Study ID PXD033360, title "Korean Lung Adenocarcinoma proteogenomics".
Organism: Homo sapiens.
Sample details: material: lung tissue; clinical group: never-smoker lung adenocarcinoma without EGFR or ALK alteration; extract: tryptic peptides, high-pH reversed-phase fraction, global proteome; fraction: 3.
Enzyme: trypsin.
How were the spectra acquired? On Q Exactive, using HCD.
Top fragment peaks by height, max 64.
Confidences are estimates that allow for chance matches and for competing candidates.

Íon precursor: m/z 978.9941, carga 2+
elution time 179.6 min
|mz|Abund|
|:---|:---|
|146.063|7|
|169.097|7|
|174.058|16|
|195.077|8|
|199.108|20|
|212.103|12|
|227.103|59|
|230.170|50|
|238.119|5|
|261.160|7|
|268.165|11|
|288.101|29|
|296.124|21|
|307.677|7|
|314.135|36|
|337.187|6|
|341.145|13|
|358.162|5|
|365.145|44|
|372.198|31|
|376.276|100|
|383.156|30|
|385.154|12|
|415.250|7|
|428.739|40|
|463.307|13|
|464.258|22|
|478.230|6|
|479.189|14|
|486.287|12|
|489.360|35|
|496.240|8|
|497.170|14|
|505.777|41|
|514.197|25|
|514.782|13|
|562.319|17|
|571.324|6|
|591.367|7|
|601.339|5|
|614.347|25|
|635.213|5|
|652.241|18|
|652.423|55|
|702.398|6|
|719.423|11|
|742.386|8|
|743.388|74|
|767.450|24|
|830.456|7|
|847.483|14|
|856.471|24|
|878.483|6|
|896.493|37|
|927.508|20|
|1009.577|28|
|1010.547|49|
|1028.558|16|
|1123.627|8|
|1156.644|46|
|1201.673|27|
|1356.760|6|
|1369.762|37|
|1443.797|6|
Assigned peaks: 146.063 -> a(1), 174.058 -> b(1), 230.170 -> whole tag, 288.101 -> b(2), 296.124 -> PES-H2O internal, 314.135 -> PES internal, 341.145 -> NPE internal, 358.162 -> IED internal, 376.276 -> y(1), 385.154 -> b(3), 489.360 -> y(2), 497.170 -> b(4)-NH3, 514.197 -> b(4), 652.423 -> y(3), 767.450 -> y(4), 878.483 -> y(5)-H2O, 896.493 -> y(5), 1009.577 -> y(6), 1156.644 -> y(7), 1356.760 -> y(9), 1443.797 -> y(10)
Match: (+42.01)-MNPESSIFIEDYLK(+229.16) (prob. 99%)
Modified residues: acetylation on the N-terminus and a TMT 6/10/11-plex tag on K14 | Intensity explained: 41% | Bond coverage: 12 of 13 | Protein match: Apolipoprotein L2 (APOL2, Q9BQE5)